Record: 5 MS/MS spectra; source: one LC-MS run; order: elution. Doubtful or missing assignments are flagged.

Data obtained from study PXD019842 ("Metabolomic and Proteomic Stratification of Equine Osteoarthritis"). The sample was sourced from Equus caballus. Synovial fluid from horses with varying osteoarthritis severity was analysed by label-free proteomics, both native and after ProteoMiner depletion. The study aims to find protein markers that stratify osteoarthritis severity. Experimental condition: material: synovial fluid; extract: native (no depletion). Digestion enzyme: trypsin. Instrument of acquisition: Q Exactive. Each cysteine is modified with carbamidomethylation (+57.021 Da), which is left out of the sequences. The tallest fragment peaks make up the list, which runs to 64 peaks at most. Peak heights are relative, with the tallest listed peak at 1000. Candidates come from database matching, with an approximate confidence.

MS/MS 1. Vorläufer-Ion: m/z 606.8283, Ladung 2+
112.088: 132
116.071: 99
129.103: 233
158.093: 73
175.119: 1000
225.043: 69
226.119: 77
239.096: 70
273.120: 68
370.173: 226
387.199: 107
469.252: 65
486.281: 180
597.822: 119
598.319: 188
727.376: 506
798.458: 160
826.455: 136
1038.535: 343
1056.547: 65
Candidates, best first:
#1 SNKRPSGVPDR	very likely
Cleavages seen: 3 of 10 | Protein's organism: Equus caballus
Annotation: imm R-NH3 112.09, y1-NH3 158.09, y1 175.12, y2-NH3 273.12, y3-NH3 370.17, y3 387.20, b4-NH3 469.25, b4 486.28, precursor-H2O++ 597.82, precursor-NH3++ 598.32, a8 798.46, b8 826.46, b10 1038.54

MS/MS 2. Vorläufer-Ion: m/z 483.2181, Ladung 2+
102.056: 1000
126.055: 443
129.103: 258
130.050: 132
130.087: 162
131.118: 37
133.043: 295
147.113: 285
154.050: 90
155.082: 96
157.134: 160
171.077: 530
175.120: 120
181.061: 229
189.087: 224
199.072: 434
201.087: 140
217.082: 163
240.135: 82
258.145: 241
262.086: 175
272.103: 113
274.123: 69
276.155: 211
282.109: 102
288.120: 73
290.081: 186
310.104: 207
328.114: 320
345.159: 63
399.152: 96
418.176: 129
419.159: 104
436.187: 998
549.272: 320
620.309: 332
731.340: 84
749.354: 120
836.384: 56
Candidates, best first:
#1 ESEAICEK	near certain
Cleavages seen: 7 of 7 | Protein's organism: Equus caballus
Annotation: a1 102.06, y1-H2O 129.10, y1-NH3 130.09, imm C(cam) 133.04, y1 147.11, a2 189.09, b2-H2O 199.07, internal-EA 201.09, b2 217.08, y2-H2O 258.15, internal-CE-CO 262.09, internal-IC 274.12, y2 276.16, internal-SEA 288.12, internal-CE 290.08, b3-H2O 328.11, internal-AIC 345.16, b4-H2O 399.15, y3-H2O 418.18, y3-NH3 419.16, y3 436.19, y4 549.27, y5 620.31, y6-H2O 731.34, y6 749.35, y7 836.38

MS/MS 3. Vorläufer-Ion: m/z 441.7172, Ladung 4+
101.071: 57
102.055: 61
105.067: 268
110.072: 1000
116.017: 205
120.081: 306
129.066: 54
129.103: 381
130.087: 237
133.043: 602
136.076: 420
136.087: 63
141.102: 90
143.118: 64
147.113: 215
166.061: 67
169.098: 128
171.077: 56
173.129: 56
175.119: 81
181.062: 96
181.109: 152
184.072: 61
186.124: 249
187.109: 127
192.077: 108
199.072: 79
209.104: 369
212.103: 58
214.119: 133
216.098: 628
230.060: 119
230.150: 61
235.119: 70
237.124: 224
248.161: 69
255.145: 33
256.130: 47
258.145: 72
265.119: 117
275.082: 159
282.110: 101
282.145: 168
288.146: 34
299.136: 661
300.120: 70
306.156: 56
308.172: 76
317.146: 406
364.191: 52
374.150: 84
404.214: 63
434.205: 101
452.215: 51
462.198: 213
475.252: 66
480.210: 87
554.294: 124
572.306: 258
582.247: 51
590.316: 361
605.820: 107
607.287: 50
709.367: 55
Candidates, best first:
#1 SQTYICNVAHPASSTK	very likely
Cleavages seen: 7 of 15
Annotation: imm Q 101.07, imm H 110.07, y1-H2O 129.10, y1-NH3 130.09, imm C(cam) 133.04, imm Y 136.08, internal-PA-CO 141.10, y1 147.11, internal-PA 169.10, internal-AH-CO 181.11, internal-NV-CO 186.12, b2-NH3 199.07, internal-AH 209.10, internal-NV 214.12, b2 216.10, y2-H2O 230.15, internal-HP 235.12, internal-TY-CO 237.12, y2 248.16, internal-PAS 256.13, internal-TY 265.12, internal-CN 275.08, b3-H2O 299.14, b3-NH3 300.12, internal-AHP 306.16, internal-VAH 308.17, b3 317.15, y7++ 364.19, internal-CNV 374.15, y4-H2O 404.21, a4 452.22, b4-H2O 462.20, y5-H2O 475.25, b4 480.21, y6-H2O 572.31, y6 590.32, y7-H2O 709.37

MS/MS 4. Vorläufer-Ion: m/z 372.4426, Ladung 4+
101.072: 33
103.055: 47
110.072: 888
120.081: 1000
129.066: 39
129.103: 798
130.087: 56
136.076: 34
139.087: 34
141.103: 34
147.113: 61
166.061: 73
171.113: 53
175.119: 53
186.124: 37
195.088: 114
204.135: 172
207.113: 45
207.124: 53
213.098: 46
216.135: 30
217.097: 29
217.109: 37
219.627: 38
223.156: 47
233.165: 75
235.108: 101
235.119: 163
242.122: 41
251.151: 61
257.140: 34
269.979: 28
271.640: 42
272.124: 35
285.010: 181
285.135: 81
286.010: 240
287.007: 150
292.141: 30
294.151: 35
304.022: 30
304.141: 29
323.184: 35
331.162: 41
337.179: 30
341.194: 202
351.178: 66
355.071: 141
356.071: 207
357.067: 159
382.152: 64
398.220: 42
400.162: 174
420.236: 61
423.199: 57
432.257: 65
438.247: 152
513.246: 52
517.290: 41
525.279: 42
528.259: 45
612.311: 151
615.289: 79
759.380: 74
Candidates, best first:
#1 SKDFHLFSSPHGK	near certain
Cleavages seen: 11 of 12
Annotation: imm H 110.07, imm F 120.08, y1-H2O 129.10, y1-NH3 130.09, y1 147.11, y2-H2O 186.12, internal-HG 195.09, y2 204.14, internal-FS-CO 207.11, internal-PH-CO 207.12, b2 216.14, internal-FS-H2O 217.10, y4++ 219.63, internal-HL-CO 223.16, internal-FS 235.11, internal-PH 235.12, internal-HL 251.15, internal-FH-CO 257.14, internal-SSP 272.12, internal-FH 285.14, internal-PHG 292.14, y3-H2O 323.18, b3 331.16, y9+++ 337.18, y3 341.19, internal-FHL 398.22, internal-DFH 400.16, y4-H2O 420.24, y4 438.25, internal-DFHL 513.25, y5 525.28, internal-KDFH 528.26, y6 612.31, b5 615.29, y7 759.38

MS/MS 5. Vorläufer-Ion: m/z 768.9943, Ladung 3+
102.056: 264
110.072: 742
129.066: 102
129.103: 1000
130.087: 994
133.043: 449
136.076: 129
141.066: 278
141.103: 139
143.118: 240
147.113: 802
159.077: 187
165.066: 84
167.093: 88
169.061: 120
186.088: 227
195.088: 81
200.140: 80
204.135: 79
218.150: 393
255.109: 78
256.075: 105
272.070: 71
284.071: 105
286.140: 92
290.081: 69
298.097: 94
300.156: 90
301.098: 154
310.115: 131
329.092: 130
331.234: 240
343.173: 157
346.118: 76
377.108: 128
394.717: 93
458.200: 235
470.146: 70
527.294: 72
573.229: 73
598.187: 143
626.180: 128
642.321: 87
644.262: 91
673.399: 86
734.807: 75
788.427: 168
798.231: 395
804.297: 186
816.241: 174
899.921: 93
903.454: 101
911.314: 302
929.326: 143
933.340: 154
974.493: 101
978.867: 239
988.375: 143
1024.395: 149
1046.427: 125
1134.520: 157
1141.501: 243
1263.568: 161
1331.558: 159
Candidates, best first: unidentified